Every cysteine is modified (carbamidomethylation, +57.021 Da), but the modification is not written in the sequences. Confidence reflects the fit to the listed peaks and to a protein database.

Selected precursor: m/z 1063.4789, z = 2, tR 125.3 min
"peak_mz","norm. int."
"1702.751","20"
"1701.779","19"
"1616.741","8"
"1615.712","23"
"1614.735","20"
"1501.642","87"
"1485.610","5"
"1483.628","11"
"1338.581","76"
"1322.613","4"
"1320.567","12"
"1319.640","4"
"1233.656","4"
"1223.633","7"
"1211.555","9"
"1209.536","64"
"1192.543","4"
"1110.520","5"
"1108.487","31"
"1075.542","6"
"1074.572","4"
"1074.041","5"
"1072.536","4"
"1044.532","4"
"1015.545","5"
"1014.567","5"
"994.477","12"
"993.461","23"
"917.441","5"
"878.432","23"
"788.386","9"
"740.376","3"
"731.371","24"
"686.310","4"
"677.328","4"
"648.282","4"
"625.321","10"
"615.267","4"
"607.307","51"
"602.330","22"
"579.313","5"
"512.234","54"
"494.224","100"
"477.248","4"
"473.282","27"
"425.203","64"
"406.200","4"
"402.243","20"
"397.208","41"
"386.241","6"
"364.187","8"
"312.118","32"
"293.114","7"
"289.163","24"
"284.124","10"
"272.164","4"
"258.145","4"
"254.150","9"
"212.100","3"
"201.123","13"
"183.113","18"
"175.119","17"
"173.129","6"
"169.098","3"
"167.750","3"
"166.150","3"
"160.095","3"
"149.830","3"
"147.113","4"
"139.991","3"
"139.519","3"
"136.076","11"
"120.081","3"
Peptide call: [Gln->pyro-Glu]-QEALSLYETDDFEEALNR (99%)
Elemental formula: C92H136N22O36; Calculated monoisotopic mass: 2124.9488 Da; Precursor mass error: -2.6 ppm; Share of listed intensity explained: 81%; Bond coverage: 15 of 17; Precursor neutral mass: 2124.943 Da
Annotated peaks:
120.081: immonium F
136.076: immonium Y
173.129: int(LS-28)
175.119: y1
183.113: int(LS-18)
201.123: int(LS)
284.124: a3
289.163: y2
293.114: int(YE)
312.118: b3
364.187: int(SLY)
397.208: a4
402.243: y3
406.200: int(LYE)
425.203: b4
473.282: y4
494.224: b5-18
512.234: b5
602.330: y5
607.307: b6-18
625.321: b6
731.371: y6
788.386: b7
878.432: y7
917.441: b8
993.461: y8
1108.487: y9
1209.536: y10
1320.567: y11-18
1338.581: y11
1483.628: y12-18
1501.642: y12
1614.735: y13
1701.779: y14

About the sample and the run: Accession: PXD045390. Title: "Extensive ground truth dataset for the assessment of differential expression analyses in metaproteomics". Digestion: trypsin. Data were collected with HCD fragmentation on Orbitrap Exploris 480.